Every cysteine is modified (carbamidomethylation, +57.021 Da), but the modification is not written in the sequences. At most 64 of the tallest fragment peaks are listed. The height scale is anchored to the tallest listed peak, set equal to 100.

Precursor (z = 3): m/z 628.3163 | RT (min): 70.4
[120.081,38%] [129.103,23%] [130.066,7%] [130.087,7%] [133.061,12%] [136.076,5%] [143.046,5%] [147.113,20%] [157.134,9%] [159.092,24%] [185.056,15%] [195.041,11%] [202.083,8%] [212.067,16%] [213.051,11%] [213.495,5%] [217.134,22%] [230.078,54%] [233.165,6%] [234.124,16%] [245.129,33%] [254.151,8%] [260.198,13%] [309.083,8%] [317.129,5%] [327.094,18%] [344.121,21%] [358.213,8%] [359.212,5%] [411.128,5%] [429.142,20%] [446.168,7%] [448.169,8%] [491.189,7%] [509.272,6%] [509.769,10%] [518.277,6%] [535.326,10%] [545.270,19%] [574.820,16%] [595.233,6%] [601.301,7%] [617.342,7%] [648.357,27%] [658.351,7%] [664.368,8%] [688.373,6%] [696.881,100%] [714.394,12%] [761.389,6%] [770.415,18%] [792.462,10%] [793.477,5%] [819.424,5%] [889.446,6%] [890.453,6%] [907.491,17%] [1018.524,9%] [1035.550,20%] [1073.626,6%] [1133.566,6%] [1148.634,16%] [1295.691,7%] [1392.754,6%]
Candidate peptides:
1) DNNFPFIQDKEFQIK: high, 99%
Chemical formula: C87H127N21O26; Mass error: +0.5 ppm; Share of listed intensity explained: 69%; Cleavages seen: 12 of 14; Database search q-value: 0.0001; Organism: Danio rerio; Measured neutral mass: 1881.927 Da
Peak assignments:
[120.081,38%][imm(F)] [129.103,23%][y1-H2O] [130.066,7%][?] [130.087,7%][y1-NH3] [133.061,12%][?] [136.076,5%][?] [143.046,5%][?] [147.113,20%][y1] [157.134,9%][?] [159.092,24%][?] [185.056,15%][?] [195.041,11%][?] [202.083,8%][a2] [212.067,16%][b2-H2O] [213.051,11%][b2-NH3] [213.495,5%][?] [217.134,22%][int FP-CO] [230.078,54%][b2] [233.165,6%][?] [234.124,16%][?] [245.129,33%][int FP] [254.151,8%][?] [260.198,13%][y2] [309.083,8%][?] [317.129,5%][?] [327.094,18%][b3-NH3] [344.121,21%][b3] [358.213,8%][int PFI] [359.212,5%][?] [411.128,5%][?] [429.142,20%][?] [446.168,7%][?] [448.169,8%][?] [491.189,7%][b4] [509.272,6%][y8-H2O++] [509.769,10%][y8-NH3++] [518.277,6%][y8++] [535.326,10%][y4] [545.270,19%][?] [574.820,16%][y9++] [595.233,6%][?] [601.301,7%][int PFIQD] [617.342,7%][?] [648.357,27%][y10++] [658.351,7%][?] [664.368,8%][y5] [688.373,6%][y11-NH3++] [696.881,100%][y11++] [714.394,12%][?] [761.389,6%][?] [770.415,18%][y12++] [792.462,10%][y6] [793.477,5%][?] [819.424,5%][?] [889.446,6%][?] [890.453,6%][?] [907.491,17%][y7] [1018.524,9%][y8-NH3] [1035.550,20%][y8] [1073.626,6%][?] [1133.566,6%][?] [1148.634,16%][y9] [1295.691,7%][y10] [1392.754,6%][y11]

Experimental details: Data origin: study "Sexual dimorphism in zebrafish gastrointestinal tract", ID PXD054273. Taxon: Danio rerio. Sample conditions: material: gastrointestinal tract. Digestion: trypsin. The fragmentation method was HCD, and the measurements were made on Q Exactive HF.